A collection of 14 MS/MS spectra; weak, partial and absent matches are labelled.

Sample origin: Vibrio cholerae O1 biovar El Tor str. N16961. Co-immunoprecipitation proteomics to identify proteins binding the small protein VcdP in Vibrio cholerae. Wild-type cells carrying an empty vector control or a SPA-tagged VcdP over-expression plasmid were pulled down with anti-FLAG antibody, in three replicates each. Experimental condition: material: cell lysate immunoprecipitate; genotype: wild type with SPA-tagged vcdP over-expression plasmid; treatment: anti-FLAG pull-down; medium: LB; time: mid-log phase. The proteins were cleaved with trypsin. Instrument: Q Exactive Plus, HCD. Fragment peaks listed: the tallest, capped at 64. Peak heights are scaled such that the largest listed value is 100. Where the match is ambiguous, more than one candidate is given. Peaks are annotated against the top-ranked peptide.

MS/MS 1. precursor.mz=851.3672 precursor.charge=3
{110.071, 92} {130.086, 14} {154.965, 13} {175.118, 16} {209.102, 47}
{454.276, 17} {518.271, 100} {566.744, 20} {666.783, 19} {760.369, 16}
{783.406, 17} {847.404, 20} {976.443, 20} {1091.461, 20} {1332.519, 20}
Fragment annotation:
  175.118 y1
  518.271 y4
  760.369 y6
  847.404 y7
  976.443 y8
  1091.461 y9
  209.102 b2
  566.744 b11^2
  666.783 b13^2
  454.276 y4-64
  783.406 y7-64
  110.071 immonium H
Peptide: HAQAQHASADDAEQDESNQPM(ox)VR picked at isotope +1
ID confidence: 75%
Could also be: HAQAQHASADDAEQDESNQP(ox)MVR picked at isotope +1 (prob. 10%)
The fragments leave the site open.
Protein's organism: Vibrio cholerae

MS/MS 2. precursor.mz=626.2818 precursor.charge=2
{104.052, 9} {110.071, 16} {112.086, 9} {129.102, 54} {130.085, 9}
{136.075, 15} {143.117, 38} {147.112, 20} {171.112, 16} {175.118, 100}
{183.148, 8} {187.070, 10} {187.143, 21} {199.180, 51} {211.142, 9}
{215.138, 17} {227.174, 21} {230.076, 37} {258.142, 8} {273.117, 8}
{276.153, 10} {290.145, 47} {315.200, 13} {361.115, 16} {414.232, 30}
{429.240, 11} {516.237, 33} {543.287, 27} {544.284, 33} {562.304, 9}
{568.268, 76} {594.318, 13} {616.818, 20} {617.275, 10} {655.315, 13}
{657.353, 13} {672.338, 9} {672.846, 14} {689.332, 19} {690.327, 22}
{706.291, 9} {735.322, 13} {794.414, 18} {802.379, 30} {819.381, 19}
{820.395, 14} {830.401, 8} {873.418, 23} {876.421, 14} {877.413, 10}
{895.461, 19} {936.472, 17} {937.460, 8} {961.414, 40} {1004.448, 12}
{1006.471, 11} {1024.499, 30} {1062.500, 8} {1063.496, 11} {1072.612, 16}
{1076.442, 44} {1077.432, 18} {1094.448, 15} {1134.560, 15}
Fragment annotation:
  175.118 y1
  290.145 y2
  516.237 y4
  672.338 y5
  568.268 y9^2
  230.076 b2
  361.115 b3
  735.322 b6
  961.414 b8
  1076.442 b9
  273.117 y2-17
  655.315 y5-17
  802.379 y6-17
  873.418 y7-17
  1004.448 y8-17
  104.052 immonium M
  112.086 immonium R-17
Peptide: DNMAFRPEDR picked at isotope +1
ID confidence: 99%
Molecular formula: C51H79N17O18S; Protein's organism: Vibrio cholerae; Stretches of unproven order: A4-F5, P7-E8

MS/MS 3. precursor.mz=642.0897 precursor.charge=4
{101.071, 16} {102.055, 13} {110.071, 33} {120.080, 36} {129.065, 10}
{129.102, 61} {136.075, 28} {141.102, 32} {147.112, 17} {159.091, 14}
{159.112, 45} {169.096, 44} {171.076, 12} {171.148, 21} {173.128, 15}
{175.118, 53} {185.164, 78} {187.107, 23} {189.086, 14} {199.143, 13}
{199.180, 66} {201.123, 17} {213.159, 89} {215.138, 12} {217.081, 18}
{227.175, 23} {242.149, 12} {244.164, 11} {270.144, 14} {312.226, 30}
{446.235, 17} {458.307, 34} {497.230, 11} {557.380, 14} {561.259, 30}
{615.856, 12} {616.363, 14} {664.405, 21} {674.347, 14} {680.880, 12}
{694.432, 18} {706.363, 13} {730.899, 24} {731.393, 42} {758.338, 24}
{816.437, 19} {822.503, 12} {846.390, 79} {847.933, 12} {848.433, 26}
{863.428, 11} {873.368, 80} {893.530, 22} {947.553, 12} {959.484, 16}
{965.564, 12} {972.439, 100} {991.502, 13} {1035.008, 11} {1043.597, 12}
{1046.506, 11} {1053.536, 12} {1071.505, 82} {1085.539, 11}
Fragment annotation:
  175.118 y1
  458.307 y4
  557.380 y5
  694.432 y6
  893.530 y8
  615.856 y11^2
  730.899 y13^2
  847.933 y15^2
  227.175 b2
  199.180 a2
  270.144 int PAT
  101.071 immonium Q
  102.055 immonium E
  110.071 immonium H
  616.363 y11^2 13C
  848.433 y15^2 13C
Peptide: IIPATSGTQSM(ox)TELSHAQHVGLIR picked at isotope +2
ID confidence: 80%
Could also be: IIPATSGTQ(deam)SM(ox)TELSHAQHVGLIR picked at isotope +1 (prob. 10%)
Either deamidation, or the instrument picked a heavier isotope.
Protein's organism: Vibrio cholerae

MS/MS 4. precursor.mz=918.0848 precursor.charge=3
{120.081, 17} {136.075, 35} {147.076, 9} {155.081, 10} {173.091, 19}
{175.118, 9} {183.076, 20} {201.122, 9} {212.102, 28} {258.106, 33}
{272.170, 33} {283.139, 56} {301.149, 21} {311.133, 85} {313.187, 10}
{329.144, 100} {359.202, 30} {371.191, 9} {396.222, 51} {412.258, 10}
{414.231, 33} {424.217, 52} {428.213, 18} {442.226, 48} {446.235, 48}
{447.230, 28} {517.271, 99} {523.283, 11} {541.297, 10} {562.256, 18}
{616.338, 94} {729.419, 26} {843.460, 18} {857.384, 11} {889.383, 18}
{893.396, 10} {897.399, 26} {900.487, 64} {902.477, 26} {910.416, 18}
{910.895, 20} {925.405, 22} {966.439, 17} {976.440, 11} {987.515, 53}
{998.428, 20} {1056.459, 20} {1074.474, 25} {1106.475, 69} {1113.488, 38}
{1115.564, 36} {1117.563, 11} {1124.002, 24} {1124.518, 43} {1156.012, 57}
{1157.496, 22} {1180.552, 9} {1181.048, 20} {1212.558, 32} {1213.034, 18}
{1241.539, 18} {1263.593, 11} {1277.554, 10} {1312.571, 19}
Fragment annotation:
  175.118 y1
  272.170 y2
  359.202 y3
  446.235 y4
  517.271 y5
  616.338 y6
  729.419 y7
  843.460 y8
  900.487 y9
  987.515 y10
  1115.564 y11
  889.383 y17^2
  998.428 y19^2
  1106.475 y21^2
  1156.012 y22^2
  1212.558 y23^2
  258.106 b3
  329.144 b4
  442.226 b5
  541.297 b6
  857.384 y17-64^2
  966.439 y19-64^2
  1074.474 y21-64^2
  1180.552 y23-64^2
  183.076 b2-18
  311.133 b4-18
  424.217 b5-18
  523.283 b6-18
  173.091 a2
  301.149 a4
  414.231 a5
  201.122 int VT
  313.187 int AGAI
  120.081 immonium F
  136.075 immonium Y
  1181.048 y23-64^2 13C
Peptide: EAGAIVTDFAGGTDYM(ox)QSGNIVASSPR with a sodium ion in place of a proton (+21.982 Da) (unlocalised)
ID confidence: 90%
Protein's organism: Vibrio cholerae

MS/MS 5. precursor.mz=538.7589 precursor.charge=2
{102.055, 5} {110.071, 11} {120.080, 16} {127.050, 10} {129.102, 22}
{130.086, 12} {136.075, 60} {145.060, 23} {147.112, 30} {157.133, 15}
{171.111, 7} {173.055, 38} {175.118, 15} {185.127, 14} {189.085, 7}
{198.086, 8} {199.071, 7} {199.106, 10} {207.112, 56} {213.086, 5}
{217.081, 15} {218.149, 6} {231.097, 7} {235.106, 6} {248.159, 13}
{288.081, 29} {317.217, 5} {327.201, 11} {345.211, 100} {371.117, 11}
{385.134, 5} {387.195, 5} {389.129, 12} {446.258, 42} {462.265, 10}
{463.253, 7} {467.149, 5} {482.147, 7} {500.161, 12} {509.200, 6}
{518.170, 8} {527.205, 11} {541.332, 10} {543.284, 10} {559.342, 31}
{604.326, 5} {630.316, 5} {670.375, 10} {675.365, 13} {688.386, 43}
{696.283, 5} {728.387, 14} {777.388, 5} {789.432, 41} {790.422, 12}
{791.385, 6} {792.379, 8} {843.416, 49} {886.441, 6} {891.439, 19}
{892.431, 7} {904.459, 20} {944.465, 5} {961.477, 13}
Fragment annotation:
  147.112 y1
  248.159 y2
  345.211 y3
  446.258 y4
  559.342 y5
  688.386 y6
  789.432 y7
  904.459 y8
  961.477 y9
  173.055 b2
  288.081 b3
  389.129 b4
  518.170 b5
  129.102 y1-18
  130.086 y1-17
  327.201 y3-18
  541.332 y5-18
  670.375 y6-18
  886.441 y8-18
  371.117 b4-18
  500.161 b5-18
  145.060 a2
  171.111 int TP-28
  189.085 int DT-28
  199.071 int DT-18
  199.106 int TP
  213.086 int TE-18
  217.081 int DT
  231.097 int TE
  102.055 immonium E
Peptide: N(deam)GDTELTPTK
ID confidence: 99%
Molecular formula: C44H73N11O20; Error: -0.1 ppm; Protein's organism: Vibrio cholerae; Stretches of unproven order: none

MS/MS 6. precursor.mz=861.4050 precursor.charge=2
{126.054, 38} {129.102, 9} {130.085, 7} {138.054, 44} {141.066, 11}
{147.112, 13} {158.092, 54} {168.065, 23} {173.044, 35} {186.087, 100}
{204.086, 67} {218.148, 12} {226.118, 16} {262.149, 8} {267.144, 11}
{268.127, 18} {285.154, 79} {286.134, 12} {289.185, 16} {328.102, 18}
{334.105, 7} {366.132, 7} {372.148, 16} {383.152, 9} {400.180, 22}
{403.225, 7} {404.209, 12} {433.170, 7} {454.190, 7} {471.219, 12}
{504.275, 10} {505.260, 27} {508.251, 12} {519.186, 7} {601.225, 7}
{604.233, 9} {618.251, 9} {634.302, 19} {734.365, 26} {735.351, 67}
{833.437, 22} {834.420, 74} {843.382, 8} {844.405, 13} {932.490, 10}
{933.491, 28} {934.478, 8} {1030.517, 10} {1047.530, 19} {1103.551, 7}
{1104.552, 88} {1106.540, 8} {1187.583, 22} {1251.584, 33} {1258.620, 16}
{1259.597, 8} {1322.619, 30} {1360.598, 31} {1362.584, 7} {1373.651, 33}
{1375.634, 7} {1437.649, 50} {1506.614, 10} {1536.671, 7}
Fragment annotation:
  147.112 y1
  218.148 y2
  289.185 y3
  404.209 y4
  505.260 y5
  634.302 y6
  735.351 y7
  834.420 y8
  933.491 y9
  1047.530 y10
  1104.552 y11
  1251.584 y12
  1322.619 y13
  1437.649 y14
  186.087 b2
  285.154 b3
  400.180 b4
  471.219 b5
  618.251 b6
  129.102 y1-18
  130.085 y1-17
  1187.583 y12-64
  1258.620 y13-64
  1373.651 y14-64
  267.144 b3-18
  268.127 b3-17
  383.152 b4-17
  454.190 b5-17
  601.225 b6-17
  158.092 a2
  334.105 int DAM(ox)
Peptide: NAVDAM(ox)GNVVTETN(deam)AAK
ID confidence: 95%
Molecular formula: C69H116N20O29S; Error: +1.0 ppm; Protein's organism: Vibrio cholerae; Stretches of unproven order: N1-A2

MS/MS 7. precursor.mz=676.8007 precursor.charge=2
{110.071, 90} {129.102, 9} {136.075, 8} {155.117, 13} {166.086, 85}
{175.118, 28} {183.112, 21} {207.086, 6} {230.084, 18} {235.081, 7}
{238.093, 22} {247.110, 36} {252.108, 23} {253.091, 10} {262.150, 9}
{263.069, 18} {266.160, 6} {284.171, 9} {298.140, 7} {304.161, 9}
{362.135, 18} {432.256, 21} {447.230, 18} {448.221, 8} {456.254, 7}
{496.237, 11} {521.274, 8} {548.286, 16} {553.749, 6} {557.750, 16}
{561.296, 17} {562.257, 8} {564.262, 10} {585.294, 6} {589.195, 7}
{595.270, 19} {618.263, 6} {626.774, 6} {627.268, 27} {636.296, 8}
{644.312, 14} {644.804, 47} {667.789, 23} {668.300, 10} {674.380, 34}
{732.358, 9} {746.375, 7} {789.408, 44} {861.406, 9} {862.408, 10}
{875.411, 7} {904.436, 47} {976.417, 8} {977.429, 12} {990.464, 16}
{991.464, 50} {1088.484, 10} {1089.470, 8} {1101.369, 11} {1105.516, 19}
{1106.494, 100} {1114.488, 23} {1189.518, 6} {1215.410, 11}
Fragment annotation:
  175.118 y1
  304.161 y2
  432.256 y3
  561.296 y4
  674.380 y5
  789.408 y6
  904.436 y7
  991.464 y8
  496.237 y8^2
  1106.494 y9
  553.749 y9^2
  627.268 y10^2
  247.110 b2
  362.135 b3
  1088.484 y9-18
  1089.470 y9-17
  595.270 y10-64^2
  618.263 y10-18^2
  183.112 b2-64
  298.140 b3-64
  1114.488 b10-64
  644.804 precursor-64^2
  263.069 int M(ox)D
Peptide: VM(ox)DSN(deam)DIEKER
ID confidence: 99%
Molecular formula: C53H89N15O24S; Error: -4.2 ppm; Protein's organism: Vibrio cholerae; Stretches of unproven order: none

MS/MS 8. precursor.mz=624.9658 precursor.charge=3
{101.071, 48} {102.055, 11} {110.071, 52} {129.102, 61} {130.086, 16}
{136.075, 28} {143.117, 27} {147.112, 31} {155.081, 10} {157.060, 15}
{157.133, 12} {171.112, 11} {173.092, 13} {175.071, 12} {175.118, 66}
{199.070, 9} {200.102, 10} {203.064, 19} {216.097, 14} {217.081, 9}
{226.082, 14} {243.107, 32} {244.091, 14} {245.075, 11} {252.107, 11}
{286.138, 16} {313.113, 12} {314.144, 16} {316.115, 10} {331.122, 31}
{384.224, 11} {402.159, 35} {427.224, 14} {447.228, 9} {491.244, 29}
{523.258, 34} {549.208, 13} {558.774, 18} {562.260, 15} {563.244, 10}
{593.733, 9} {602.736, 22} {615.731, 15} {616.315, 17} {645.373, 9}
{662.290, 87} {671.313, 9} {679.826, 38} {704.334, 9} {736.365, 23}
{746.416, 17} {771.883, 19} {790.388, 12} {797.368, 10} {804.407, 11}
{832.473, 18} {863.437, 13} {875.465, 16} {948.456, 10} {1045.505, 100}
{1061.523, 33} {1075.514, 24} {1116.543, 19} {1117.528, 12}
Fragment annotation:
  175.118 y1
  662.290 y6
  790.388 y7
  948.456 y9
  1045.505 y10
  523.258 y10^2
  1116.543 y11
  558.774 y11^2
  679.826 y13^2
  736.365 y14^2
  771.883 y15^2
  203.064 b2
  331.122 b3
  402.159 b4
  671.313 y13-17^2
  313.113 b3-18
  175.071 a2
  314.144 int NQA
  384.224 int PSAK
  101.071 immonium Q
Peptide: SN(deam)QAINQAPSAKPSGMDR
ID confidence: 98%
Molecular formula: C75H125N25O29S; Error: -2.1 ppm; Protein's organism: Vibrio cholerae; Stretches of unproven order: S1-N2, N6-Q7, S10-A11, P13-D17

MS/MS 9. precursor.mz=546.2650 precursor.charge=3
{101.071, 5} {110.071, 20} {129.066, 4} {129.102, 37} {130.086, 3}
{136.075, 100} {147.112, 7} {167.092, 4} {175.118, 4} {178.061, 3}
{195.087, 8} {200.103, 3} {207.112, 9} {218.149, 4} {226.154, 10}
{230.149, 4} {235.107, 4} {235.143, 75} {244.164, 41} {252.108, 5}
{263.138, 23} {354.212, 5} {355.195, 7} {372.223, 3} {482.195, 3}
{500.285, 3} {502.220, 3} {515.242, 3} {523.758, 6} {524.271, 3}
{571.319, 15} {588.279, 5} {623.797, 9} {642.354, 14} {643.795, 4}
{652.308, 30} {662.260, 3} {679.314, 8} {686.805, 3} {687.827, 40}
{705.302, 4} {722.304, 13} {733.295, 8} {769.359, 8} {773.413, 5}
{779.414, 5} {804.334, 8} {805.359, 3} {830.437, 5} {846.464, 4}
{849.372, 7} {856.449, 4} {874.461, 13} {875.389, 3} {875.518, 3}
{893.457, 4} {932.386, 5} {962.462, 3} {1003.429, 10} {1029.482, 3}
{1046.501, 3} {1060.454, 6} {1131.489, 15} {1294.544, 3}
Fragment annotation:
  147.112 y1
  244.164 y2
  372.223 y3
  500.285 y4
  571.319 y5
  642.354 y6
  779.414 y7
  893.457 y8
  1046.501 y9
  523.758 y9^2
  588.279 y10^2
  623.797 y11^2
  652.308 y12^2
  687.827 y13^2
  769.359 y14^2
  263.138 b2
  129.102 y1-18
  130.086 y1-17
  226.154 y2-18
  354.212 y3-18
  355.195 y3-17
  1029.482 y9-17
  515.242 y9-17^2
  643.795 y12-17^2
  679.314 y13-17^2
  235.143 a2
  129.066 int AG
  200.103 int AQ
  207.112 int YA-28
  235.107 int YA
  252.108 int NH
  101.071 immonium Q
  110.071 immonium H
  136.075 immonium Y
Peptide: VYAGAEH(ox)NHAAQQPK
ID confidence: 90%
Molecular formula: C70H105N23O23; Error: -1.3 ppm; Protein's organism: Vibrio cholerae; Stretches of unproven order: none

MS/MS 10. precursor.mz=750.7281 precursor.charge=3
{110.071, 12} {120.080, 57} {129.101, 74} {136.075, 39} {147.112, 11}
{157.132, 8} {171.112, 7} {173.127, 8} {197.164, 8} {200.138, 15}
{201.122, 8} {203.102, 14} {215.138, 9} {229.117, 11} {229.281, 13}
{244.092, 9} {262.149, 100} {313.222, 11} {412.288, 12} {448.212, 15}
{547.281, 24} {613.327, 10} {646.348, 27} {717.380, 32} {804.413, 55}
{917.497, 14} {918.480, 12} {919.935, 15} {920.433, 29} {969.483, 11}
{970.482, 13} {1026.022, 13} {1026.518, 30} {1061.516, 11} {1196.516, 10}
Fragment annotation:
  262.149 y2
  448.212 y4
  547.281 y5
  646.348 y6
  717.380 y7
  804.413 y8
  917.497 y9
  919.935 y19^2
  969.483 y20^2
  1026.022 y21^2
  200.138 b2
  313.222 b3
  412.288 b4
  171.112 int VA
  173.127 int LS-28
  201.122 int LS
  244.092 int NE
  920.433 y19^2 13C
  1026.518 y21^2 13C
Peptide: KAIVAEVNEAASGALSAVVADSR, carrying a sodium ion in place of a proton (+21.982 Da) at an undetermined site
ID confidence: 40%

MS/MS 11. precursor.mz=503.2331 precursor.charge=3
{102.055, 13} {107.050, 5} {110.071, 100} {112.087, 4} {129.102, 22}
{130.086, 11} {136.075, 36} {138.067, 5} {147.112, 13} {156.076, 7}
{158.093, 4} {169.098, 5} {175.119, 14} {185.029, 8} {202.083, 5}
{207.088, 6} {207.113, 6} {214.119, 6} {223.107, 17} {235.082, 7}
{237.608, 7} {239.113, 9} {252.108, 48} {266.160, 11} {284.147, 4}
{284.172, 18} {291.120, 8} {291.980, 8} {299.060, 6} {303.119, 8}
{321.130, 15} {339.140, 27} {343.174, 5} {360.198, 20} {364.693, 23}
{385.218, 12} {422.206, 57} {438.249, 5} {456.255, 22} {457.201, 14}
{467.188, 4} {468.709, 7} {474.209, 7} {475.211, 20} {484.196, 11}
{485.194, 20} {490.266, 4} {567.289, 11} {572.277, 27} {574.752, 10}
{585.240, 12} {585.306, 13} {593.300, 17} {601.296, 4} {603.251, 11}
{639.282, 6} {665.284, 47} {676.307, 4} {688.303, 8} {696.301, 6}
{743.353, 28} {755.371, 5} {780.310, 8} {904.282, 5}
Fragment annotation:
  175.119 y1
  360.198 y3
  572.277 y5
  364.693 y6^2
  422.206 y7^2
  214.119 b2
  665.284 b6
  780.310 b7
  468.709 b8^2
  574.752 b10^2
  158.093 y1-17
  343.174 y3-17
  639.282 y11-17^2
  696.301 y12-17^2
  112.087 immonium R-17
Peptide: VNTVNDDRPDNAR, carrying a sodium ion in place of a proton (+21.982 Da) at an undetermined site
ID confidence: 90%
Protein's organism: Vibrio cholerae

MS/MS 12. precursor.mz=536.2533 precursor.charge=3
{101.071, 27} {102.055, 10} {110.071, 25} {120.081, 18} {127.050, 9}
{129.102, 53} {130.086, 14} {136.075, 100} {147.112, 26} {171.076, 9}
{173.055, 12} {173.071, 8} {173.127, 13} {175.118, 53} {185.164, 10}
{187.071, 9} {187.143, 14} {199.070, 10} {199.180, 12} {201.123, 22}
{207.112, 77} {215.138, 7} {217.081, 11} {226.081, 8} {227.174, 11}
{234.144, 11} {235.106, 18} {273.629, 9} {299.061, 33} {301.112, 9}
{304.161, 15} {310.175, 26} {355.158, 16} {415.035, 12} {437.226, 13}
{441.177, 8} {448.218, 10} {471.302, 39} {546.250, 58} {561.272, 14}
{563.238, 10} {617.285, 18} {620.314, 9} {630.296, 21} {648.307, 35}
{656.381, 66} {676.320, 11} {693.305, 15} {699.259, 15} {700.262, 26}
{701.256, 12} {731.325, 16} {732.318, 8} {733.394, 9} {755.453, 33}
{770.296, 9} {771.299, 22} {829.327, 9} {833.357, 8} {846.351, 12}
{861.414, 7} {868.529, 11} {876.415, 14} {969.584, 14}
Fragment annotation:
  175.118 y1
  304.161 y2
  546.250 y4
  273.629 y4^2
  617.285 y5
  731.325 y6
  846.351 y7
  561.272 b5
  648.307 b6
  876.415 b8
  829.327 y7-17
  630.296 b6-18
  620.314 a6
  301.112 int DNA
  102.055 immonium E
  120.081 immonium F
Peptide: ARDFASIDNAP(ox)EER
ID confidence: 75%

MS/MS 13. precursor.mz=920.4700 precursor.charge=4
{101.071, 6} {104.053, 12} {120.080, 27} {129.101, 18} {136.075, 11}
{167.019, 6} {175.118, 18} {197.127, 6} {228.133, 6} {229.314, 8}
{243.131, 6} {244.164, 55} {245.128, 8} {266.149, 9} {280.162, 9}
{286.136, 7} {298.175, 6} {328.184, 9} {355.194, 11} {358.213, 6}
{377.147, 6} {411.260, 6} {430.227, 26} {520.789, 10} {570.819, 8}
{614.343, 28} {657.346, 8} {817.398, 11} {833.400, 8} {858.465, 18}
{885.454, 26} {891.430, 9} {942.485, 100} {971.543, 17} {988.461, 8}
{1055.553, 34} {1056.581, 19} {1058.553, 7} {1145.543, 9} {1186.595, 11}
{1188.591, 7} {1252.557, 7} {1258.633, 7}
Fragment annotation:
  244.164 y2
  430.227 y4
  657.346 y6
  885.454 y8
  942.485 y9
  1055.553 y10
  1186.595 y11
  614.343 b6
  858.465 b8
  971.543 b9
  129.101 y1-18
  355.194 y3-18
  1252.557 y25-17^2
  520.789 b10-18^2
  570.819 b11-17^2
  1145.543 b23-18^2
  228.133 int IN
  245.128 int ML
  286.136 int LGD
  104.053 immonium M
  120.080 immonium F
Peptide: LSDKGLPFISVM(ox)TDPTMGGVSASLAMLGDINIGEPK picked at isotope +1
ID confidence: 50%
Could also be: LSDKGLPFISVMTDPTM(ox)GGVSASLAMLGDINIGEPK picked at isotope +1 (prob. 35%)
The fragments leave the site open.
Protein's organism: Vibrio cholerae

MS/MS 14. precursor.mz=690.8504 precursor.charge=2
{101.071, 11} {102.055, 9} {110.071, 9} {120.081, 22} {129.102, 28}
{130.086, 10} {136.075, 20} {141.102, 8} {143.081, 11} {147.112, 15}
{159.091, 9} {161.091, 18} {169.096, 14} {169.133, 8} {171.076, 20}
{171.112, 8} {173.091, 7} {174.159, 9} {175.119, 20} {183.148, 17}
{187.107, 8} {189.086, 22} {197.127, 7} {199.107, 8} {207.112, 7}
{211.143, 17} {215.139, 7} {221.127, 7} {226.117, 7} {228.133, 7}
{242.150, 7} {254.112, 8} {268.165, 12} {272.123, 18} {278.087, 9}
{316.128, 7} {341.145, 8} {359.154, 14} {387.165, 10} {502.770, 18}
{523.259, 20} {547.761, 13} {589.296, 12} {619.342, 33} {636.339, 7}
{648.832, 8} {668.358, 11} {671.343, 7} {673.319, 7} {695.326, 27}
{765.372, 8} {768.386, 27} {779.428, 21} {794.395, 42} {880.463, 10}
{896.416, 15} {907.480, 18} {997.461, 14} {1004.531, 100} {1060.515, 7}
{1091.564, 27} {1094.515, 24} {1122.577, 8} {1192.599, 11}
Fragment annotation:
  147.112 y1
  636.339 y6
  765.372 y7
  896.416 y8
  997.461 y9
  1094.515 y10
  547.761 y10^2
  187.107 b2
  129.102 y1-18
  130.086 y1-17
  169.096 b2-18
  268.165 b3-18
  102.055 immonium E
  120.081 immonium F
Peptide: VSVPTMEAAEAFK picked at isotope +1
ID confidence: 99%
Molecular formula: C61H98N14O20S; Protein's organism: Vibrio cholerae; Stretches of unproven order: V1-S2, A8-F12